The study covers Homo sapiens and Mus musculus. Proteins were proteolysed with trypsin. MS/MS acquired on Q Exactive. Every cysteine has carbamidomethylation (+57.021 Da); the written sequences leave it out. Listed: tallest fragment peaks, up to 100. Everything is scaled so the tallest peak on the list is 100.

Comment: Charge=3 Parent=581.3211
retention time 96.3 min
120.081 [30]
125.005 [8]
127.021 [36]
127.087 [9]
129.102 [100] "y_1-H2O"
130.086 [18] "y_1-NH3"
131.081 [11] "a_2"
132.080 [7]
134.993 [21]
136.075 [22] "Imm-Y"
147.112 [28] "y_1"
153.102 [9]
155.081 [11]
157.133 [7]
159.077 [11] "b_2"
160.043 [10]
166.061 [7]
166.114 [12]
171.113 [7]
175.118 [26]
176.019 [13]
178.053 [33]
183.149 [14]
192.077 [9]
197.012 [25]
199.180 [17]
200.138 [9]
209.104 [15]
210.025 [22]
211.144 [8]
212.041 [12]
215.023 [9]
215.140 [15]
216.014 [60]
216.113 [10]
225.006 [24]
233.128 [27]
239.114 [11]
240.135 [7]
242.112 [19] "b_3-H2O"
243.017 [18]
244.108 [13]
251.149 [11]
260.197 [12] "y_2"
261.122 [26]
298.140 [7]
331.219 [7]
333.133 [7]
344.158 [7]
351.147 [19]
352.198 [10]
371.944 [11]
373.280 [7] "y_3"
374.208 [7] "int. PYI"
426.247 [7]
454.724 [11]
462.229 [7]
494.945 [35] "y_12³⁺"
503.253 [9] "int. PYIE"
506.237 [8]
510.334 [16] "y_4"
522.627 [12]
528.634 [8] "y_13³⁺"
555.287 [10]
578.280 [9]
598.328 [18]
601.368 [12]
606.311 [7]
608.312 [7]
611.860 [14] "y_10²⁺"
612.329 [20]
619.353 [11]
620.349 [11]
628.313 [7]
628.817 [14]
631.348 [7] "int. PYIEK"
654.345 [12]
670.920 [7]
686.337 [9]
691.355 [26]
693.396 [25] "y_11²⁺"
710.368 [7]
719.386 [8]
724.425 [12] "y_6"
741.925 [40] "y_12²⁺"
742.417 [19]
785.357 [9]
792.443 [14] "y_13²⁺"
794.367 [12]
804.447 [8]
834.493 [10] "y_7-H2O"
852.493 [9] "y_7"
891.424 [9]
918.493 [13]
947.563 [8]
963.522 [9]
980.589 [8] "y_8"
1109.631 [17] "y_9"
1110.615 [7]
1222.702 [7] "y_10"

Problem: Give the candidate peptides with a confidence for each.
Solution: ASTPYIEKQVDHLIK (prob. 0.99)